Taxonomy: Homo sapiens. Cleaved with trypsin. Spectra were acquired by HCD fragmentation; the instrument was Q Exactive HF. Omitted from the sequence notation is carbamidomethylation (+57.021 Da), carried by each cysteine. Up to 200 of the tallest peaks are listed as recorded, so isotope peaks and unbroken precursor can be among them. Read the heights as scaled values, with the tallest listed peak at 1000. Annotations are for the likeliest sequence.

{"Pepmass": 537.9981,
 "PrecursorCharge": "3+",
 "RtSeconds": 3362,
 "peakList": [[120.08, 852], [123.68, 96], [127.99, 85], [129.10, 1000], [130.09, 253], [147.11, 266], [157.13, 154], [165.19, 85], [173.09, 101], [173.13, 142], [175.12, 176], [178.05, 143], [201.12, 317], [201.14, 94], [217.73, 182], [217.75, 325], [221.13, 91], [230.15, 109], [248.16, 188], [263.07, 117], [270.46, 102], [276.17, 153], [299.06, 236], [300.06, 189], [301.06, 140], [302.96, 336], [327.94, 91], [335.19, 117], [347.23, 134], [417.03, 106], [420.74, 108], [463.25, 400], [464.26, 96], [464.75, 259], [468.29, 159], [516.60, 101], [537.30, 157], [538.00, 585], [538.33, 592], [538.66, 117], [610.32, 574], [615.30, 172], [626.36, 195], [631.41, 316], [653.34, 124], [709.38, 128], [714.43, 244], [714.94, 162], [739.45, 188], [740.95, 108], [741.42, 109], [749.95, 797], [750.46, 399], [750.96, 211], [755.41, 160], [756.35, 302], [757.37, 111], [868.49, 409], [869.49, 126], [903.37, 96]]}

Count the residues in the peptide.
15 residues long.

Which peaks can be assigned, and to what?
129.10	y1-18
130.09	y1-17
147.11	y1
157.13	a2
230.15	y2-18
248.16	y2
276.17	b5-18^2
347.23	y3
538.00	p^3
538.33	p^3 13C
538.66	p^3 13C2
626.36	b6
631.41	y6
714.43	y13^2
739.45	b7
740.95	y14-18^2
749.95	y14^2
868.49	b8
869.49	b8 13C

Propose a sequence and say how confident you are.
1) IADRLGLELGKVVTK (99%)
Apparently also in the isolation window: KTYTFDM[+15.9949]VFGASTK, 3+, precursor 537.93. Ions: y5 463.25, y6 610.32, y7 709.38, b6 756.35